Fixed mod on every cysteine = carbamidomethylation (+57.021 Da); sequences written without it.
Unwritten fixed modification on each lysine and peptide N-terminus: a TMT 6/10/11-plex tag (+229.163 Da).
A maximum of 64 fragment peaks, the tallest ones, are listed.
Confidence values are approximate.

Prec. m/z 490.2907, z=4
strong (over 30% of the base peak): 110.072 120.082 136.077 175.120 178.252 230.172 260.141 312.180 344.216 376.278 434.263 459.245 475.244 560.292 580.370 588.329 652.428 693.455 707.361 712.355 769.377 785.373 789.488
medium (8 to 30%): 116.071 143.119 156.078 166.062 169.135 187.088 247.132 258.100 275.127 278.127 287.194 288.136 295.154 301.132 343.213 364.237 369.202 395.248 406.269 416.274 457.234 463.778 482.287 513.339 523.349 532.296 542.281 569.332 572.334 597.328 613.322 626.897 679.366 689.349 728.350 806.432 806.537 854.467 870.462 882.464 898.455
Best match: NDTFVILHHYIK
Conf.: firm
Formula: C87[13C]8H146N20[15N]2O22
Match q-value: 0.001
Observed mass: 1957.134 Da
Peak annotations: 376.278 (y1); 652.428 (y3); 789.488 (y4); 395.248 (y4 2+); 463.778 (y5 2+); 344.216 (b1); 459.245 (b2); 560.292 (b3); 707.361 (b4); 806.432 (b5); 542.281 (b3-H2O); 689.349 (b4-H2O); 532.296 (a3); 679.366 (a4); 364.237 (int(ILH)); 110.072 (imm. H); 120.082 (imm. F); 136.077 (imm. Y); 230.172 (intact tag)

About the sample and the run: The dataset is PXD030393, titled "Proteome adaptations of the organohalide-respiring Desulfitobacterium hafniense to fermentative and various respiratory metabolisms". Sample origin: Desulfitobacterium hafniense DCB-2. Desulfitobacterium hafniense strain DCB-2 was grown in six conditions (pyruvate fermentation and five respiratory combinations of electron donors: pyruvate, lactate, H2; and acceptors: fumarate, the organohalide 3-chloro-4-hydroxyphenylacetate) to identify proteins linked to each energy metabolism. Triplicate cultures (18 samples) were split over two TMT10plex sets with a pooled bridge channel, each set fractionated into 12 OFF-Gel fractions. Conditions of this sample: strain: DCB-2; material: cells; extract: OFF-Gel peptide fraction; fraction: 10. Cleaved with trypsin. The instrument was Orbitrap Fusion Lumos, and the fragmentation method was HCD.